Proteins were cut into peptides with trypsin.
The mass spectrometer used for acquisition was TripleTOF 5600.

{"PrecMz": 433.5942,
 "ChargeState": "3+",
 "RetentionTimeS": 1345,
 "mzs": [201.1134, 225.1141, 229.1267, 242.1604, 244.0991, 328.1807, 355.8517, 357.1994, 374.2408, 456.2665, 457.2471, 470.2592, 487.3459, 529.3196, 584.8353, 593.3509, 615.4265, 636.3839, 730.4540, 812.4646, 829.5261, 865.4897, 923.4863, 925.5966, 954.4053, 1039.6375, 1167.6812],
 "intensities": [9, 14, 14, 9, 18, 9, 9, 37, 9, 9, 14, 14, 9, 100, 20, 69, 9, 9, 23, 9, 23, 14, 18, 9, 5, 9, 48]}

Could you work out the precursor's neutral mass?
It comes to 1297.761 Da, via (m/z − 1.00728) × 3.

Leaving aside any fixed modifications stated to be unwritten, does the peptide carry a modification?
The answer is no.

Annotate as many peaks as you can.
y3: 374.2408
y5: 615.4265
y6: 730.4540
y7: 829.5261
y9++: 529.3196
y10++: 593.3509
b4: 470.2592
b7: 812.4646
y8-NH3: 925.5966
y9-H2O: 1039.6375
y10-H2O: 1167.6812
y10-NH3++: 584.8353

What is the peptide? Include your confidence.
LQDLVDKLQVK
Confidence: secure, 99%
Alternatives: nothing close

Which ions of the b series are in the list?
b4 and b7.

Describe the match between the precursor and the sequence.
The computed m/z is 433.5941; the error is therefore +0.2 ppm.